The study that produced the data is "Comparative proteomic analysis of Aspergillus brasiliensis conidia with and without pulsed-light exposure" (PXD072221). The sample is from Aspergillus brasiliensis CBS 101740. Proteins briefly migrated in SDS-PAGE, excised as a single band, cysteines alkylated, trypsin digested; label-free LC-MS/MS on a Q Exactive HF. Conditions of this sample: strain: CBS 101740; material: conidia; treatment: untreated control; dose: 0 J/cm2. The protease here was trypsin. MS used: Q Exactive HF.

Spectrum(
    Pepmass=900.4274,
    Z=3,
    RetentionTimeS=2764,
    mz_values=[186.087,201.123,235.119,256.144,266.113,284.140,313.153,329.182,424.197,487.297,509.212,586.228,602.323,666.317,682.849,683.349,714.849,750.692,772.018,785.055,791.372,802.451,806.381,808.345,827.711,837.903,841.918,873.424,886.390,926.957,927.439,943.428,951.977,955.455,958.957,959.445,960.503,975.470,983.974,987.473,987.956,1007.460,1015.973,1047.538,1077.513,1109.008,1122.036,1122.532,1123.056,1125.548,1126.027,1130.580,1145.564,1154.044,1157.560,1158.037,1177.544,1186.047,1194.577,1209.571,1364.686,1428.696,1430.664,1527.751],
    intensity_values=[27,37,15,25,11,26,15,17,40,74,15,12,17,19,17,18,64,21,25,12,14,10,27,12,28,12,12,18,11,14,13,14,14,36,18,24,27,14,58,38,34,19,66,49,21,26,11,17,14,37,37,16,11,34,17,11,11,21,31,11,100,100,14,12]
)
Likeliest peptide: TVQGPWGGGNAM[Oxidation]VPHM[Oxidation]SGTSIDAQIR
Estimated probability: 0.99
Alternatives: none
Mods: oxidation on M12 and oxidation on M16
Formula: C113H179N35O38S2
Monoisotopic mass: 2698.2592 Da
Explained intensity: 64%
Bond coverage: 18 of 25
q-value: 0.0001
Protein: Formate dehydrogenase (ASPBRDRAFT_132104, A0A1L9UBY3)
Taxon: Aspergillus brasiliensis
Residues the ladder does not order: T1-V2, G9-N10, G18-T19, S20-I21, A23-R26
Assignments: 1428.696 is y13, 1364.686 is y13-CH4SO, 487.297 is y4, 1015.973 is y20^2, 714.849 is y13^2, 983.974 is y20-CH4SO^2, 1047.538 is y10, 987.473 is y19^2, 201.123 is b2, 1154.044 is y23-CH4SO^2, 1194.577 is y11, 960.503 is y9, 186.087 is QG internal, 284.140 is PW internal, 1109.008 is y21^2, 256.144 is PW-CO internal, 1186.047 is y23^2, 666.317 is y12^2, 1007.460 is b11-H2O, 958.957 is y18^2, 683.349 is y13-CH4SO^2+i, 873.424 is y16^2, 329.182 is b3, 602.323 is y5, 1157.560 is y22^2, 682.849 is y13-CH4SO^2, 1130.580 is y11-CH4SO, 235.119 is PH internal, 926.957 is y18-CH4SO^2, 1527.751 is y14, 837.903 is y15^2, 1177.544 is y11-NH3, 802.451 is y7